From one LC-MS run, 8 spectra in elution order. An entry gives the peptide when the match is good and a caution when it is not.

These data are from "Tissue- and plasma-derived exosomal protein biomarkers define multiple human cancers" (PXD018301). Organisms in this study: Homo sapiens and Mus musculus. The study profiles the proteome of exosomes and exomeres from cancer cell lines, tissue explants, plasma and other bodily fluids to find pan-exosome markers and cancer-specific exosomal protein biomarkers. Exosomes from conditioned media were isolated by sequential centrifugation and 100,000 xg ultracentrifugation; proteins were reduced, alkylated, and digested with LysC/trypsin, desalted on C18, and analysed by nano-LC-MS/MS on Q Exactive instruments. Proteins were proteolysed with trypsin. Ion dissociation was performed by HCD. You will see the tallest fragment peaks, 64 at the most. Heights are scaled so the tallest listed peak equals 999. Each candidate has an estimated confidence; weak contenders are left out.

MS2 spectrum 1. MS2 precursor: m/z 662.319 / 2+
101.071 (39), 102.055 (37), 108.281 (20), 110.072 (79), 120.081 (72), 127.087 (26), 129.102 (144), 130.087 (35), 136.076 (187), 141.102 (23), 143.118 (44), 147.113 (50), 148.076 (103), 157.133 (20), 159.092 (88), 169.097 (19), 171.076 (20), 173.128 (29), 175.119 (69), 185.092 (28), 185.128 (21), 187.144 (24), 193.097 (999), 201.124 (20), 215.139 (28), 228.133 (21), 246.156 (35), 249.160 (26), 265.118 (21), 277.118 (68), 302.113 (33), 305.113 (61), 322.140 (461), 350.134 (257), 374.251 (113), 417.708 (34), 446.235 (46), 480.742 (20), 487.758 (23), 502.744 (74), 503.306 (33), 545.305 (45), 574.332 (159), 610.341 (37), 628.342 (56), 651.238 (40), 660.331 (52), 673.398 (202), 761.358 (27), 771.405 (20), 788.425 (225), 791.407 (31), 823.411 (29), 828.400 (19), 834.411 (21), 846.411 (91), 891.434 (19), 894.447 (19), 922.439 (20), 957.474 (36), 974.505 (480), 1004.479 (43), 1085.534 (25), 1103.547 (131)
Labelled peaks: 147.113 -> y(1), 374.251 -> y(3), 574.332 -> y(5), 673.398 -> y(6), 788.425 -> y(7), 974.505 -> y(8), 487.758 -> y(8)(2+), 1103.547 -> y(9), 350.134 -> b(2), 651.238 -> b(4), 129.102 -> y(1)-H2O, 130.087 -> y(1)-NH3, 771.405 -> y(7)-NH3, 957.474 -> y(8)-NH3, 1085.534 -> y(9)-H2O, 193.097 -> a(1), 322.140 -> a(2), 302.113 -> WD internal, 102.055 -> immonium E, 136.076 -> immonium Y, 159.092 -> immonium W
Top candidate: (cam)-YEWDVAEARK
Probability: 80%
Also possible: none in contention
Precursor neutral mass: 1322.623 Da

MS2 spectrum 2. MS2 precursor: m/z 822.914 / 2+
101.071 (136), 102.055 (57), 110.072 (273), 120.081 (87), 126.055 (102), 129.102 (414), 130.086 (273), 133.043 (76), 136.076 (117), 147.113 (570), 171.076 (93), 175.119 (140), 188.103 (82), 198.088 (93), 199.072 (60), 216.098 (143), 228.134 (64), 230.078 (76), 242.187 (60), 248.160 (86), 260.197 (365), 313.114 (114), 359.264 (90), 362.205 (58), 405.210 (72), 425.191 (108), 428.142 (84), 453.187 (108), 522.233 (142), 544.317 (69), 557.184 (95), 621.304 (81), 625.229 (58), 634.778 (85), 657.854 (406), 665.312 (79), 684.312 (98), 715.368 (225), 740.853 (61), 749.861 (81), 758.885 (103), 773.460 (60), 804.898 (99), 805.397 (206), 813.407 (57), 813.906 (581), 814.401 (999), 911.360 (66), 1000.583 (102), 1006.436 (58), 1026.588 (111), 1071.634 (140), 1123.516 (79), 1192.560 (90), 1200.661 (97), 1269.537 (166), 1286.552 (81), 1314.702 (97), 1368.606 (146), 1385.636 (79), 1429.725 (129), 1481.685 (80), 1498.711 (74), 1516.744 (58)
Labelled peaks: 147.113 -> y(1), 260.197 -> y(2), 359.264 -> y(3), 773.460 -> y(6), 1000.583 -> y(8), 1200.661 -> y(10), 1314.702 -> y(11), 657.854 -> y(11)(2+), 1429.725 -> y(12), 715.368 -> y(12)(2+), 1516.744 -> y(13), 758.885 -> y(13)(2+), 216.098 -> b(2), 1286.552 -> b(11), 1385.636 -> b(12), 1498.711 -> b(13), 749.861 -> b(13)(2+), 129.102 -> y(1)-H2O, 130.086 -> y(1)-NH3, 242.187 -> y(2)-H2O, 198.088 -> b(2)-H2O, 199.072 -> b(2)-NH3, 313.114 -> b(3)-H2O, 428.142 -> b(4)-NH3, 557.184 -> b(5)-NH3, 1269.537 -> b(11)-NH3, 634.778 -> b(11)-H2O(2+), 1368.606 -> b(12)-NH3, 684.312 -> b(12)-H2O(2+), 1481.685 -> b(13)-NH3, 740.853 -> b(13)-H2O(2+), 101.071 -> a(1), 188.103 -> a(2), 813.906 -> precursor-H2O(2+), 814.401 -> precursor-NH3(2+), 228.134 -> NL internal, 230.078 -> N(deam)N internal, 102.055 -> immonium E
Top candidate: QSN(deam)NEANLREEVLK
Probability: 99%
Also possible: none in contention
Chemical formula: C67H113N21O27 | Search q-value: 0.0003 | Precursor neutral mass: 1643.813 Da

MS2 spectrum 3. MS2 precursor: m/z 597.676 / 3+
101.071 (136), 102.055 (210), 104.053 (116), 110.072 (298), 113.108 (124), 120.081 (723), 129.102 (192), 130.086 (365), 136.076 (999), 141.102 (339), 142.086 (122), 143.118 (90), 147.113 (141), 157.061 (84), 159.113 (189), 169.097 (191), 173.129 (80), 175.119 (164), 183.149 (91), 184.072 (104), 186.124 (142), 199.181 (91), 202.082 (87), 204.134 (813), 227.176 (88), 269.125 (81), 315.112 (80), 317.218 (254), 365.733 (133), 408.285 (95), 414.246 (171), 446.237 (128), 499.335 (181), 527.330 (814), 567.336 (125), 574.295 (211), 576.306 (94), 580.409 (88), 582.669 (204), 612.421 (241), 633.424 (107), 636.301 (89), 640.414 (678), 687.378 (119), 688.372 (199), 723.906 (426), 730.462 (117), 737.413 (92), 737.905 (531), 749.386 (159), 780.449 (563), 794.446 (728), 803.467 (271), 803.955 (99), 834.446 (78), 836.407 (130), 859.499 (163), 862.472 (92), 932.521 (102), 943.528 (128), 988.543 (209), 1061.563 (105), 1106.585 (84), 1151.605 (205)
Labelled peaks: none made
Top candidate: none found
Precursor neutral mass: 1790.006 Da

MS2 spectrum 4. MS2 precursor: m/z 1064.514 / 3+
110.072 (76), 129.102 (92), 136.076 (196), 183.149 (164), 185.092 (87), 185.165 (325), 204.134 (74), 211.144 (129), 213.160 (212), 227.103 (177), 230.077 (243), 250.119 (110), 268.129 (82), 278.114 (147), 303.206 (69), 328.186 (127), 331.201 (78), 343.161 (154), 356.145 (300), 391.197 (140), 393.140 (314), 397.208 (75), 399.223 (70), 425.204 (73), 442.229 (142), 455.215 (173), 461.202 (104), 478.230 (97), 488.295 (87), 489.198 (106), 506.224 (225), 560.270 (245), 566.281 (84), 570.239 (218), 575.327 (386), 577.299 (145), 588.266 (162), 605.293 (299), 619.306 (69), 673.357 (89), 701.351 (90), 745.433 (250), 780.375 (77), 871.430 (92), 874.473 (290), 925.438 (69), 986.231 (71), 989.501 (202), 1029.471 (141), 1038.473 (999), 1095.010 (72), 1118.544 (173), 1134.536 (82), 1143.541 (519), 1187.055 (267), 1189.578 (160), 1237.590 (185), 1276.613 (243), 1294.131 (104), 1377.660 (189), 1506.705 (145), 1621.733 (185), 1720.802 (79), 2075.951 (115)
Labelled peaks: none made
Top candidate: unknown
Precursor neutral mass: 3190.520 Da

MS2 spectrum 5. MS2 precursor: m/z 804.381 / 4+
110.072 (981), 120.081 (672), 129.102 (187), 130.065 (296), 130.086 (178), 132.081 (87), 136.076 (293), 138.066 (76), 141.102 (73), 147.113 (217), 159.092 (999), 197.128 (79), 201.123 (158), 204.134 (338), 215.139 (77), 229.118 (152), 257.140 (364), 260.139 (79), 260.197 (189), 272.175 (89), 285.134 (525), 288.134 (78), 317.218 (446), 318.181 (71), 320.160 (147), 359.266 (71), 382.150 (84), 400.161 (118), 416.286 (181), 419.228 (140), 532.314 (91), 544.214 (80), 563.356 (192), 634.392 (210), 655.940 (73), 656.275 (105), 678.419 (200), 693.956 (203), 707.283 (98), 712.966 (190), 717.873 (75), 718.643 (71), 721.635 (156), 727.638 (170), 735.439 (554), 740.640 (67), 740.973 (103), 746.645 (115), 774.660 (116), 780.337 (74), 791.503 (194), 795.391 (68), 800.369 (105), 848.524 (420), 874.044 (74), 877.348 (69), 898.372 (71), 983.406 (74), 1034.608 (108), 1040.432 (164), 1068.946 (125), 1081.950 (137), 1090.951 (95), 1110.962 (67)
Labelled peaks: none made
Top candidate: unassigned
Precursor neutral mass: 3213.495 Da

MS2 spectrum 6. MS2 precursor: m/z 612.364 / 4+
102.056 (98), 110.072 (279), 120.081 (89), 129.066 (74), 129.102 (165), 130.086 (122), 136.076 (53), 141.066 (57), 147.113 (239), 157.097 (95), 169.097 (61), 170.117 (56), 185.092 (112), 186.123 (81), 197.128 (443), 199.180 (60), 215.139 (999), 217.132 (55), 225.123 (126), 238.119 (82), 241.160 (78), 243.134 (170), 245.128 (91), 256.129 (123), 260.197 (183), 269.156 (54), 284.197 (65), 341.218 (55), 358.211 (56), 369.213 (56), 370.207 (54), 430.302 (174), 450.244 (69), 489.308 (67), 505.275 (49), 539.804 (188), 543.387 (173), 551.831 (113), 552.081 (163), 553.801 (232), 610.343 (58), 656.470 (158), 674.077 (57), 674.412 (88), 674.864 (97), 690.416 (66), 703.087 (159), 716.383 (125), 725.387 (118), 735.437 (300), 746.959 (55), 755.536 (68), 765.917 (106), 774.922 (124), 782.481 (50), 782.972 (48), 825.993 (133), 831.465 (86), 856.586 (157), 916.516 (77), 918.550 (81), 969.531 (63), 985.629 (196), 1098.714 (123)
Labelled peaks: 147.113 -> y(1), 260.197 -> y(2), 430.302 -> y(4), 543.387 -> y(5), 656.470 -> y(6), 755.536 -> y(7), 856.586 -> y(8), 985.629 -> y(9), 1098.714 -> y(10), 690.416 -> y(13)(2+), 746.959 -> y(14)(2+), 782.481 -> y(15)(2+), 825.993 -> y(16)(2+), 918.550 -> y(17)(2+), 674.077 -> y(19)(3+), 703.087 -> y(20)(3+), 735.437 -> y(21)(3+), 551.831 -> y(21)(4+), 243.134 -> b(2), 674.864 -> b(13)(2+), 450.244 -> b(13)(3+), 129.102 -> y(1)-H2O, 130.086 -> y(1)-NH3, 225.123 -> b(2)-H2O, 102.056 -> a(1), 215.139 -> a(2), 157.097 -> PS-CO internal, 185.092 -> PS internal, 238.119 -> PSA-H2O internal, 256.129 -> PSA internal, 284.197 -> ILG internal, 369.213 -> LPSA internal, 110.072 -> immonium H, 552.081 -> y(21)(4+) 13C, 674.412 -> y(19)(3+) 13C
Top candidate: ELPSALK(cam)SALSGHLETVILGLLK
Probability: 90%
Also possible: none in contention
Chemical formula: C111H192N28O33 | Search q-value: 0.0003 | Protein match: Annexin A2 (Anxa2, P07356) | Precursor neutral mass: 2445.427 Da

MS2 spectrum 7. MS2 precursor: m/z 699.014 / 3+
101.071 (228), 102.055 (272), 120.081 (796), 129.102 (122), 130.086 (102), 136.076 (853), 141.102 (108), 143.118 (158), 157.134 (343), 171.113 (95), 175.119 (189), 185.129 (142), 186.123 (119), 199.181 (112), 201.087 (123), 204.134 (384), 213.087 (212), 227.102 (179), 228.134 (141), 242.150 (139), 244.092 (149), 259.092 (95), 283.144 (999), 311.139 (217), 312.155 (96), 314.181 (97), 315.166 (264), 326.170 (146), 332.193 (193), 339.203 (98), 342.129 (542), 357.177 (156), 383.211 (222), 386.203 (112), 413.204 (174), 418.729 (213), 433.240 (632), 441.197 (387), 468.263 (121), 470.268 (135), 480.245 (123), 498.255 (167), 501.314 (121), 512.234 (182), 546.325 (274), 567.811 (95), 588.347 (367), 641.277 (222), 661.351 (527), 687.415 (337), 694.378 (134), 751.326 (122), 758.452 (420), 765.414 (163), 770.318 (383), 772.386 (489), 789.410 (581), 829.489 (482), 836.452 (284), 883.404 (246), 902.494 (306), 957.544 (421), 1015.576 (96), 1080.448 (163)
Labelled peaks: none made
Top candidate: none found
Precursor neutral mass: 2094.020 Da

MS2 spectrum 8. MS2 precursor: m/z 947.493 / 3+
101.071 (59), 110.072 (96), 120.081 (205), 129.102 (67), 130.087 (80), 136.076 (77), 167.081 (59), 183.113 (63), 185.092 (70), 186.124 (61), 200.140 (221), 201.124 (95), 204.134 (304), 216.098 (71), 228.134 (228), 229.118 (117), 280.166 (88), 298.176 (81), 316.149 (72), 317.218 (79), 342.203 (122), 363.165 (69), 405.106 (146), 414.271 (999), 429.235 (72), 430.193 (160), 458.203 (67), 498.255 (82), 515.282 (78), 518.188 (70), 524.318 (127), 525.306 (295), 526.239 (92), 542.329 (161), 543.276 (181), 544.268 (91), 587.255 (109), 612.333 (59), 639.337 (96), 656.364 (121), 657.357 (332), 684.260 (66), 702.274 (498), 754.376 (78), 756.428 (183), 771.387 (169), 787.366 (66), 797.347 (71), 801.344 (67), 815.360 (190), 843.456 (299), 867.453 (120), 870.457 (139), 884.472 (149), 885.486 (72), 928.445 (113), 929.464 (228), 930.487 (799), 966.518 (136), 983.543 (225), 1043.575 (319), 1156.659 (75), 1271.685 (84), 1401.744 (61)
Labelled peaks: none made
Top candidate: none found
Precursor neutral mass: 2839.457 Da